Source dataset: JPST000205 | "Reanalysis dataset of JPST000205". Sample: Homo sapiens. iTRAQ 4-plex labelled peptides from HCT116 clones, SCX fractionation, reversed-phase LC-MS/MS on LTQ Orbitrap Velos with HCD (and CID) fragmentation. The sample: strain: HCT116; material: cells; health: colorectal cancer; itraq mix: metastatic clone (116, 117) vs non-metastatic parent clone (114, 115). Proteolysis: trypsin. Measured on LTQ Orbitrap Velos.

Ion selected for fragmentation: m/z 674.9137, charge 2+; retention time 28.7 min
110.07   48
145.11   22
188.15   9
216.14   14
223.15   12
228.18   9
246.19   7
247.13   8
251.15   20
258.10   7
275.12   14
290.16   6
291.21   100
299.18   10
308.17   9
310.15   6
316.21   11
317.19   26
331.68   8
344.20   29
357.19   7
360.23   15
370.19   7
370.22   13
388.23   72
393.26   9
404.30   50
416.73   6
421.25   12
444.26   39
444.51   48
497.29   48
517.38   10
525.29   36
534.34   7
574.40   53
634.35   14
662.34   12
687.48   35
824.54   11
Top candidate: (+144.10)-ATAHHLGLLK(+144.10)
Reliability: 0.99
Lower-ranked matches: none in contention
Formula: C56[13C]6H105N17[15N]2O14 | Calculated monoisotopic mass: 1347.8230 Da | Bond coverage: 9 of 9 | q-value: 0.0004 | Taxon: Homo sapiens | Observed mass: 1347.813 Da | Order not shown by the fragments: none
Fragment matches: 110.07 immonium H, 145.11 intact tag, 188.15 a(1), 216.14 b(1), 223.15 int. HL-CO, 247.13 int. HH-CO, 251.15 int. HL, 275.12 int. HH, 291.21 y(1), 299.18 b(2)-H2O, 308.17 int. HLG, 310.15 int. TAH, 317.19 b(2), 331.68 b(5)²⁺, 360.23 a(3), 388.23 b(3), 404.30 y(2), 416.73 b(7)²⁺, 421.25 int. HLGL, 497.29 a(4), 517.38 y(3), 525.29 b(4), 574.40 y(4), 634.35 a(5), 662.34 b(5), 687.48 y(5), 824.54 y(6)